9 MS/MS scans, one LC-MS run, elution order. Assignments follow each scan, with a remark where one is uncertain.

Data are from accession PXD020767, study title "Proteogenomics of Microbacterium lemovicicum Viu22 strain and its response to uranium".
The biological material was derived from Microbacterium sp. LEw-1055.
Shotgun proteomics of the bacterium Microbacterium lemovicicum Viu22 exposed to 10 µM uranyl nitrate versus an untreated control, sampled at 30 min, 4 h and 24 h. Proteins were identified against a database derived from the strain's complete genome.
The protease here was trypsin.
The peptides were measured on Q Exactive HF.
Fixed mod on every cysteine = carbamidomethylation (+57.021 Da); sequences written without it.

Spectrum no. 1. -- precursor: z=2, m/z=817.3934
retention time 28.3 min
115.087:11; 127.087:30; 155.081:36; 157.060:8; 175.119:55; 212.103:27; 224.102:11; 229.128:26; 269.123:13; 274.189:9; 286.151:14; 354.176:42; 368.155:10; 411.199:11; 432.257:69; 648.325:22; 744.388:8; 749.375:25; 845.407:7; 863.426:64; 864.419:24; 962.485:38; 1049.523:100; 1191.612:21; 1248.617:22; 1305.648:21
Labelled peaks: -
Peptide candidates: unknown

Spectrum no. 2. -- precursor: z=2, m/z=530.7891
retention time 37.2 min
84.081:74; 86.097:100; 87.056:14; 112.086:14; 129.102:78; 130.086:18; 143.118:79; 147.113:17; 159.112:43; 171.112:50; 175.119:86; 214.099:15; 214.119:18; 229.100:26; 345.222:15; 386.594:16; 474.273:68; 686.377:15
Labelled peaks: -
Peptide candidates: none found

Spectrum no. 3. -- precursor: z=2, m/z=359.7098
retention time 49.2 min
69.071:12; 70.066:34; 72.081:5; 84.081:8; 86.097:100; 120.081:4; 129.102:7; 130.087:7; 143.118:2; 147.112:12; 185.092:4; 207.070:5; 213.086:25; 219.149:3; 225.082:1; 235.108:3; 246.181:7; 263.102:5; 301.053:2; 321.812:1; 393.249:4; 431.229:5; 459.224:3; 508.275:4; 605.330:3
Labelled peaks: -
Peptide candidates: unidentified

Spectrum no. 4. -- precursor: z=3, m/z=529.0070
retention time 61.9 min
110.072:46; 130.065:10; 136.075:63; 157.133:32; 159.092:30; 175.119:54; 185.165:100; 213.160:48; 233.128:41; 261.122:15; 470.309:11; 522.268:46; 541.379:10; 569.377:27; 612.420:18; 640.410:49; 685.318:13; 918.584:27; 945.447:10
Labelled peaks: 110.072 (immonium H); 175.119 (y1); 185.165 (a2); 213.160 (b2); 640.410 (b12-H2O^2); 918.584 (y8)
Peptide candidates:
1. VLAVQRPLVLAHLR (possible, 40%)

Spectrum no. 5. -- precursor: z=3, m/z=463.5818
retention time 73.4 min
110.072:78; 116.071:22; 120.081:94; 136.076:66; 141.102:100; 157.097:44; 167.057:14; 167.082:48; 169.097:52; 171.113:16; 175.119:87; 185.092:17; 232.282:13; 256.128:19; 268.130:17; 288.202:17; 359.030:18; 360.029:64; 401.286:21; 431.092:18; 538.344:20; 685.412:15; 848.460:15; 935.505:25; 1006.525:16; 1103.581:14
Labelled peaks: -
Peptide candidates: no confident match

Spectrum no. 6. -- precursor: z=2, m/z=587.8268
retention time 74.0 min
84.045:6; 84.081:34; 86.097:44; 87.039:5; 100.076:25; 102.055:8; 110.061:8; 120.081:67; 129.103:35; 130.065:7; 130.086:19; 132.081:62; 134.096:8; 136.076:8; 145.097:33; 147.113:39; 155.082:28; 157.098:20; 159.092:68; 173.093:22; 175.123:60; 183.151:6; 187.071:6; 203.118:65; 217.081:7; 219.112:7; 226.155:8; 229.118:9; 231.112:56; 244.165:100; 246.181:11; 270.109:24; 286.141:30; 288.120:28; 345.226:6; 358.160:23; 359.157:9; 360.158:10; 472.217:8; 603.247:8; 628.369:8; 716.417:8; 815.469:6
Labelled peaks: -
Peptide candidates: unknown

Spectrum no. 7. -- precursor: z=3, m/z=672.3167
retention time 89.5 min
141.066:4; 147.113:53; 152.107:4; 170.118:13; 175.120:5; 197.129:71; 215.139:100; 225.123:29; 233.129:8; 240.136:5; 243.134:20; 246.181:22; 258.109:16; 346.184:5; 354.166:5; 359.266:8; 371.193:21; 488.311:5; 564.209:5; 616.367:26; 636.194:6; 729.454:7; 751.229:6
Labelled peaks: -
Peptide candidates: none found

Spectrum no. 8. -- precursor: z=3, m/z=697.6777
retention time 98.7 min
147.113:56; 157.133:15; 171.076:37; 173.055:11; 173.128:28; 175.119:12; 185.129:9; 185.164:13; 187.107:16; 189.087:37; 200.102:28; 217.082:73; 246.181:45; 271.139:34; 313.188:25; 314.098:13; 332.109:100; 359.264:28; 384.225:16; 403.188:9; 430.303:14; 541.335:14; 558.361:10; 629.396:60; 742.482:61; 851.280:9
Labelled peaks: -
Peptide candidates: no confident match

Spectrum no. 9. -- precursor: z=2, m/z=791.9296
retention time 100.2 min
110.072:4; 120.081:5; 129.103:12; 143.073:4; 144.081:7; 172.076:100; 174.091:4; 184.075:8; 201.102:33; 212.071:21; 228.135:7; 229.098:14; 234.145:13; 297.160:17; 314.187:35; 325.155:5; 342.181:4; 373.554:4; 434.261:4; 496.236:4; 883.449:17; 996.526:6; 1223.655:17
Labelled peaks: -
Peptide candidates: no confident match